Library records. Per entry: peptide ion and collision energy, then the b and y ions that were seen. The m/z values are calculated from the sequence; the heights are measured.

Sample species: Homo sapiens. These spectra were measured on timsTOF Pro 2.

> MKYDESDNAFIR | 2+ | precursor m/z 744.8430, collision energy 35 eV
BEGIN PEAKS
260.143 → 297 "b(2)"
506.309 → 304 "y(4)"
538.233 → 283 "b(4)"
620.352 → 688 "y(5)"
667.276 → 459 "b(5)"
735.378 → 297 "y(6)"
822.410 → 648 "y(7)"
869.335 → 67 "b(7)"
951.453 → 999 "y(8)"
1054.415 → 317 "b(9)"
1066.480 → 304 "y(9)"
1201.483 → 169 "b(10)"
1229.543 → 230 "y(10)"
1314.567 → 364 "b(11)"
1357.638 → 67 "y(11)"
END PEAKS

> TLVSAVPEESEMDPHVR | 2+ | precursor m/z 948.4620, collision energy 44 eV
BEGIN PEAKS
215.139 → 291 "b(2)"
314.207 → 291 "b(3)"
401.239 → 322 "b(4)"
472.277 → 999 "b(5)"
508.299 → 664 "y(4)"
571.345 → 708 "b(6)"
623.326 → 310 "y(5)"
668.398 → 171 "b(7)"
754.366 → 373 "y(6)"
797.440 → 316 "b(8)"
970.441 → 247 "y(8)"
1013.515 → 158 "b(10)"
1099.484 → 70 "y(9)"
1273.598 → 209 "b(12)"
1325.579 → 506 "y(11)"
1388.625 → 266 "b(13)"
1424.647 → 297 "y(12)"
1582.717 → 291 "y(14)"
END PEAKS

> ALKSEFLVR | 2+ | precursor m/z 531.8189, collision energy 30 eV
BEGIN PEAKS
274.187 → 51 "y(2)"
313.223 → 29 "b(3)"
387.271 → 54 "y(3)"
400.255 → 61 "b(4)"
529.298 → 56 "b(5)"
534.340 → 173 "y(4)"
663.382 → 155 "y(5)"
676.366 → 8 "b(6)"
750.414 → 999 "y(6)"
789.451 → 33 "b(7)"
878.509 → 255 "y(7)"
991.594 → 37 "y(8)"
END PEAKS

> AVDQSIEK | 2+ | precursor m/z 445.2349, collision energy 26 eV
BEGIN PEAKS
276.155 → 43 "y(2)"
286.140 → 18 "b(3)"
389.239 → 26 "y(3)"
414.198 → 34 "b(4)"
476.271 → 213 "y(4)"
501.230 → 14 "b(5)"
604.330 → 106 "y(5)"
614.314 → 17 "b(6)"
719.357 → 999 "y(6)"
818.425 → 141 "y(7)"
END PEAKS

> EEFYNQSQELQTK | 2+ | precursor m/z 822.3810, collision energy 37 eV
BEGIN PEAKS
406.161 → 999 "b(3)"
618.346 → 759 "y(5)"
683.267 → 204 "b(5)"
746.404 → 777 "y(6)"
833.436 → 759 "y(7)"
END PEAKS

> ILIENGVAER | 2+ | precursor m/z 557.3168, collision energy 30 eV
BEGIN PEAKS
227.175 → 181 "b(2)"
340.259 → 181 "b(3)"
375.199 → 419 "y(3)"
474.267 → 204 "y(4)"
531.289 → 196 "y(5)"
640.366 → 192 "b(6)"
645.331 → 396 "y(6)"
774.374 → 745 "y(7)"
887.458 → 999 "y(8)"
939.515 → 42 "b(9)"
1000.542 → 150 "y(9)"
END PEAKS